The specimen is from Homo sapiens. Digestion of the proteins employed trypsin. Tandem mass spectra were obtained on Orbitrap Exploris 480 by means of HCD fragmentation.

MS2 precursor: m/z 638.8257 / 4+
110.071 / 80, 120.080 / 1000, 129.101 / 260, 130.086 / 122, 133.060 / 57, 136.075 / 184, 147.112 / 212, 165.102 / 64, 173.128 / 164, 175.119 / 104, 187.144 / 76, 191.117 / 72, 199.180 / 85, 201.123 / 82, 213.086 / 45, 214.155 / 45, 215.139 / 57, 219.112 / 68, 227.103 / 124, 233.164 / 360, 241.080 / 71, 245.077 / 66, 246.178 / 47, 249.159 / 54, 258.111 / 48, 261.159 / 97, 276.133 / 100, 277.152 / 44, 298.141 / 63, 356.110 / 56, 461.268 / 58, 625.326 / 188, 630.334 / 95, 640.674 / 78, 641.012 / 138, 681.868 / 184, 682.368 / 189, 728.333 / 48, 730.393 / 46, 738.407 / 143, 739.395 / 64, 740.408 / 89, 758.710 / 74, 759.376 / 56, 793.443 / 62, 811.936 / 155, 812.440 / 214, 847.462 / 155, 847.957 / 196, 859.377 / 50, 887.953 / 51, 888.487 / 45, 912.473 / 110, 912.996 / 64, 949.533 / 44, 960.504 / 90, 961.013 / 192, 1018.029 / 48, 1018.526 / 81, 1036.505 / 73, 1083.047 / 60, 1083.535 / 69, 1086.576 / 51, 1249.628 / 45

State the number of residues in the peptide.
A total of 21 residues.

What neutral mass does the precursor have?
By the relation M = (m/z − 1.00728) × 4, M is 2551.274 Da.

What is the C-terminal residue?
Lysine [K].

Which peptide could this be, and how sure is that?
LFQEDPEAFLLYHRGFQSQVK
Reliability: 0.99
Not ruled out: none

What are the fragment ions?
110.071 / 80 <immonium H>, 120.080 / 1000 <immonium F>, 129.101 / 260 <y(1)-H2O>, 130.086 / 122 <y(1)-NH3>, 133.060 / 57 <unknown>, 136.075 / 184 <immonium Y>, 147.112 / 212 <y(1)>, 165.102 / 64 <unknown>, 173.128 / 164 <unknown>, 175.119 / 104 <unknown>, 187.144 / 76 <unknown>, 191.117 / 72 <int. AF-CO>, 199.180 / 85 <unknown>, 201.123 / 82 <unknown>, 213.086 / 45 <int. DP>, 214.155 / 45 <unknown>, 215.139 / 57 <unknown>, 219.112 / 68 <int. AF>, 227.103 / 124 <int. PE>, 233.164 / 360 <a(2)>, 241.080 / 71 <unknown>, 245.077 / 66 <int. ED>, 246.178 / 47 <y(2)>, 249.159 / 54 <int. LY-CO>, 258.111 / 48 <unknown>, 261.159 / 97 <b(2)>, 276.133 / 100 <int. FQ>, 277.152 / 44 <int. LY>, 298.141 / 63 <int. PEA>, 356.110 / 56 <unknown>, 461.268 / 58 <y(4)>, 625.326 / 188 <y(10) 2+>, 630.334 / 95 <unknown>, 640.674 / 78 <y(16) 3+>, 641.012 / 138 <y(16) 3+ isotope>, 681.868 / 184 <y(11) 2+>, 682.368 / 189 <y(11) 2+ isotope>, 728.333 / 48 <unknown>, 730.393 / 46 <unknown>, 738.407 / 143 <y(12) 2+>, 739.395 / 64 <unknown>, 740.408 / 89 <unknown>, 758.710 / 74 <unknown>, 759.376 / 56 <unknown>, 793.443 / 62 <unknown>, 811.936 / 155 <y(13) 2+>, 812.440 / 214 <y(13) 2+ isotope>, 847.462 / 155 <y(14) 2+>, 847.957 / 196 <y(14) 2+ isotope>, 859.377 / 50 <b(7)>, 887.953 / 51 <unknown>, 888.487 / 45 <unknown>, 912.473 / 110 <unknown>, 912.996 / 64 <unknown>, 949.533 / 44 <y(8)>, 960.504 / 90 <y(16) 2+>, 961.013 / 192 <y(16) 2+ isotope>, 1018.029 / 48 <y(17) 2+>, 1018.526 / 81 <y(17) 2+ isotope>, 1036.505 / 73 <unknown>, 1083.047 / 60 <unknown>, 1083.535 / 69 <unknown>, 1086.576 / 51 <y(9)>, 1249.628 / 45 <y(10)>

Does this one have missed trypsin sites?
1 altogether: after R14.

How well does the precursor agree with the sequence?
The m/z should be 638.8288 in theory, so the error is -4.8 ppm.

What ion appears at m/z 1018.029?
At m/z 1018.029: y(17) 2+, corresponding to the last 17 residues (DPEAFLLYHRGFQSQVK), charge 2+.

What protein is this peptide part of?
Ribosomal RNA-processing protein 8 (RRP8, O43159), residues 269 to 289.